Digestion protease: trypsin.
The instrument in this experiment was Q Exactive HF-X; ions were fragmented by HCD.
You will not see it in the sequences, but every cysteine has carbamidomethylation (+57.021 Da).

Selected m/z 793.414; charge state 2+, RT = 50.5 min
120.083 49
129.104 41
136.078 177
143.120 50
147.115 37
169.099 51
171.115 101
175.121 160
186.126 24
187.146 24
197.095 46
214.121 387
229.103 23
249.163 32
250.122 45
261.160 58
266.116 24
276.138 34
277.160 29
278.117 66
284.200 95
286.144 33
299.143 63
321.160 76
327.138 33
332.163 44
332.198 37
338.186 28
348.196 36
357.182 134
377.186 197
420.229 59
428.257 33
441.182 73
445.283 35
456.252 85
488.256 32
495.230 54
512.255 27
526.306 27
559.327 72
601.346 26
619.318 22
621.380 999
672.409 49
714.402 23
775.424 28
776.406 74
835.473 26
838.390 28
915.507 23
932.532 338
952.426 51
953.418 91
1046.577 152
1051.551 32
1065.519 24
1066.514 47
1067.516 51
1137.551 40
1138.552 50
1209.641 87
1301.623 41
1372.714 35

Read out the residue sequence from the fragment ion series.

The neutral mass is 1584.813 Da for the 2+ precursor at m/z 793.414.

y series from the C-terminal end, starting value H2O + H+ (19.018):
y1 147.115: +128.097 = K
y2 261.160: +114.045 = N
y3 332.198: +71.038 = A
y4 445.283: +113.085 = L/I
y5 559.327: +114.044 = N
y6 672.409: +113.082 = L/I
y7 835.473: +163.064 = Y
y8 932.532: +97.059 = P
y9 1046.577: +114.045 = N
y10 1209.641: +163.064 = Y
y11 1372.714: +163.073 = Y
From the last y ion to the whole peptide (MH+): 213.11 = a gap that could be G + R, or N + V

Series: b; read from: N-terminus; start: a proton (1.007):
b2 214.121: +213.114 = a gap that could be G + R, or N + V
b3 377.186: +163.065 = Y

Combined: [213.114]YYNPYLNLANK. These steps give only the mass of each gap. Leu and Ile weigh the same, so both are written L.

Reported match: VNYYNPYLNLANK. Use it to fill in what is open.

213.114 = VN (calculated 213.111)
Peptide mass: 1584.794 Da (calculated).

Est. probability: 99%
Labelled peaks: 147.115 [y1]; 261.160 [y2]; 332.198 [y3]; 445.283 [y4]; 559.327 [y5]; 672.409 [y6]; 835.473 [y7]; 932.532 [y8]; 1046.577 [y9]; 1209.641 [y10]; 1372.714 [y11]; 214.121 [b2]; 377.186 [b3]; 129.104 [y1-H2O]; 428.257 [y4-NH3]; 915.507 [y8-NH3]; 197.095 [b2-NH3]; 186.126 [a2]; 441.182 [int. NYY]; 488.256 [int. NPYL]; 601.346 [int. PYLNL]; 136.078 [Y immonium]